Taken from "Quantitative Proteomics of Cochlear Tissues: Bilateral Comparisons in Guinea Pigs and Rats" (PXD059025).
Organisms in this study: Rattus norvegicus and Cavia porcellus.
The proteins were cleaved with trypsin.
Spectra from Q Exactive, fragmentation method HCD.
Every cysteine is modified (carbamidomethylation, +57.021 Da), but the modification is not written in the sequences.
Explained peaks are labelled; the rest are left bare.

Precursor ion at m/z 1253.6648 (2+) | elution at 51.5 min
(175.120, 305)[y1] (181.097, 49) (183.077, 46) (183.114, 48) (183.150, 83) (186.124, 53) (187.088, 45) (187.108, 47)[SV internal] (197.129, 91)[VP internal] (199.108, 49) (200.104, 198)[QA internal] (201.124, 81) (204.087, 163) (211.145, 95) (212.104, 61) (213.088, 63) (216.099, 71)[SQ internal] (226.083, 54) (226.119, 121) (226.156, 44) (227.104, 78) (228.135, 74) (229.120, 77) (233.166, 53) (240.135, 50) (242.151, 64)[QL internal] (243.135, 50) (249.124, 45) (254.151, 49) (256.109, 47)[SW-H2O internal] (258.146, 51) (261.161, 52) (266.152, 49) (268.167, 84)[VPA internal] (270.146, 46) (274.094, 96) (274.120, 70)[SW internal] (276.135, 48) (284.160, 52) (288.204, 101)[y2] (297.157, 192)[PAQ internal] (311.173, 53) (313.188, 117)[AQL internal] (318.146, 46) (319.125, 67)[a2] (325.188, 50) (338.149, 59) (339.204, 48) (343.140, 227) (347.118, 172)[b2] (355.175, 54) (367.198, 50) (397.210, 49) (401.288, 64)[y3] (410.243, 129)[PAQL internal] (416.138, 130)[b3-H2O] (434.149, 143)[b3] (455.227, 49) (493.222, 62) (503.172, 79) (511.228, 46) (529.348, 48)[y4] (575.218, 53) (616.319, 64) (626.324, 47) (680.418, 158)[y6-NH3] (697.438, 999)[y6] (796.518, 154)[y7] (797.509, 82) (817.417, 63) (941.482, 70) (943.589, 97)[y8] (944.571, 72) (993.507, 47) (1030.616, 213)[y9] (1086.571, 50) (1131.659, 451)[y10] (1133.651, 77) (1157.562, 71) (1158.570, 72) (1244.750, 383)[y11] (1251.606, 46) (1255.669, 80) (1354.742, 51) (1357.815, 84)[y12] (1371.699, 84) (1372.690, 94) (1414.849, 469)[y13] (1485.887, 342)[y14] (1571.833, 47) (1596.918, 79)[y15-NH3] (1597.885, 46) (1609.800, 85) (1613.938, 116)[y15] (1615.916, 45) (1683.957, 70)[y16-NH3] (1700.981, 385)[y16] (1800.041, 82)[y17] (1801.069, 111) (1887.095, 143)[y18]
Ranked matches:
  WCSWSVSQAGLLTSFVPAQLLR - 0.99
Modifications: only the fixed ones
Elemental formula: C115H176N30O31S
Monoisotopic mass: 2505.2839 Da
Error: +12.4 ppm
Explained intensity: 60%
Species: Cavia porcellus
Neutral mass: 2505.315 Da